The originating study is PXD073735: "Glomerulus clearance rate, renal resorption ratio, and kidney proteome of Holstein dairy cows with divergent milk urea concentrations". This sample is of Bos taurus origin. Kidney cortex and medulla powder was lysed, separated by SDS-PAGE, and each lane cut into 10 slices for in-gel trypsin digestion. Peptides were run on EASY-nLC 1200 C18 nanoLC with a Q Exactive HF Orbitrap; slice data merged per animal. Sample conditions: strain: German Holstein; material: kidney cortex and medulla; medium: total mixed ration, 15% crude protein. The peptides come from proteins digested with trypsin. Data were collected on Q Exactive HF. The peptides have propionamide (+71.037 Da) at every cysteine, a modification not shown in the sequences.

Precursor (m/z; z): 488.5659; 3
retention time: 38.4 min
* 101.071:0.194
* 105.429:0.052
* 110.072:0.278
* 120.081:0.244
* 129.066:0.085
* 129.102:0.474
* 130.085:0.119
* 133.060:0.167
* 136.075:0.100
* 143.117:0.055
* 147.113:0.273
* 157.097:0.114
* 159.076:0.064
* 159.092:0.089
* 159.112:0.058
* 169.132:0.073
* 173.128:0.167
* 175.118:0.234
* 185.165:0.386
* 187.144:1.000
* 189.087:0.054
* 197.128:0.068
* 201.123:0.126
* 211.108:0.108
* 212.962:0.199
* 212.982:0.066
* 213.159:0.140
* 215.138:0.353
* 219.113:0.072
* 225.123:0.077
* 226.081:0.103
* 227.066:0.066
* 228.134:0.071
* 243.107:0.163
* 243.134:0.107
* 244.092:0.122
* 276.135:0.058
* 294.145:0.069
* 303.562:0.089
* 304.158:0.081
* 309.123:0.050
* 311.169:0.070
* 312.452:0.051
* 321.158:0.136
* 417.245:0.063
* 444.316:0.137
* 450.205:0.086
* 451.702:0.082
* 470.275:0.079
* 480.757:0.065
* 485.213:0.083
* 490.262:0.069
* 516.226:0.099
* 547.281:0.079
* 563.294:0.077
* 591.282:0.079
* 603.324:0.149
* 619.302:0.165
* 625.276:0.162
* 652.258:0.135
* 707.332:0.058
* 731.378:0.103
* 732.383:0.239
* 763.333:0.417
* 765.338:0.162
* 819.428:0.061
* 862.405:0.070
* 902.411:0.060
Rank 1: TIFAEHISDECK - 0.99
PTMs: only the fixed ones
Chemical formula: C63H98N16O22S
Error: -0.2 ppm
Explained intensity: 40%
Bond coverage: 8 of 11
Precursor neutral mass: 1462.676 Da
Peak identities: a2 187.14; y1-H2O 129.10; b2 215.14; immonium H 110.07; y1 147.11; immonium F 120.08; y6 765.34; y10^2+ 625.28; y2 321.16; y5 652.26; y1-NH3 130.09; y8^2+ 516.23; y3 450.21; int FAEH 485.21; y7^2+ 451.70; b2-H2O 197.13; y7 902.41